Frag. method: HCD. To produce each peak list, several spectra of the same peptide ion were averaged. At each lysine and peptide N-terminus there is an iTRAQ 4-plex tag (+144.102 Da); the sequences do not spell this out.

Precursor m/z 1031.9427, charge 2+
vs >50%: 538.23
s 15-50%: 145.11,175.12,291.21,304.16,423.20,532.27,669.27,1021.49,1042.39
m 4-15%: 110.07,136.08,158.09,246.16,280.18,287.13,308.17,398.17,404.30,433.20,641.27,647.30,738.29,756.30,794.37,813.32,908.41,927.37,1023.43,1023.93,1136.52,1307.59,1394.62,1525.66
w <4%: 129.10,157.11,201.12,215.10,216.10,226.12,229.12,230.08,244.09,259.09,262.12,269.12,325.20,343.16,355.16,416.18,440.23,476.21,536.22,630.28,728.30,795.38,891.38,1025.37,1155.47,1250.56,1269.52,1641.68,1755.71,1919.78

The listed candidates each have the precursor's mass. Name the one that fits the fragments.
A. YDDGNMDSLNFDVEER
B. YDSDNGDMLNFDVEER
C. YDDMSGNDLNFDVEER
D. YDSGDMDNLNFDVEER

Choice C (YDDMSGNDLNFDVEER). b and y ions with a match: 16 for A, 14 for B, 24 for C and 16 for D.

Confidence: 0.99
Marked peaks: {"Imm-Y": 136.08, "whole tag": 145.11, "y1-H2O": 157.11, "y1-NH3": 158.09, "y1": 175.12, "int. DL-CO": 201.12, "int. DV": 215.10, "int. DL": 229.12, "int. ND": 230.08, "int. EE": 259.09, "int. NF": 262.12, "a1": 280.18, "y2-NH3": 287.13, "y2": 304.16, "b1": 308.17, "int. NDL": 343.16, "y3-NH3": 416.18, "b2": 423.20, "y3": 433.20, "int. NFDV": 476.21, "y4": 532.27, "b3": 538.23, "y5-NH3": 630.28, "a4": 641.27, "y5": 647.30, "b4": 669.27, "a5": 728.30, "b5-H2O": 738.29, "b5": 756.30, "y6": 794.37, "y6 iso1": 795.38, "b6": 813.32, "y7-NH3": 891.38, "y7": 908.41, "b7": 927.37, "y8": 1021.49, "parent-NH3 2+": 1023.43, "parent-NH3 2+ iso1": 1023.93, "b8-NH3": 1025.37, "b8": 1042.39, "y9": 1136.52, "b9": 1155.47, "y10": 1250.56, "b10": 1269.52, "y11": 1307.59, "y12": 1394.62, "y13": 1525.66, "y15": 1755.71}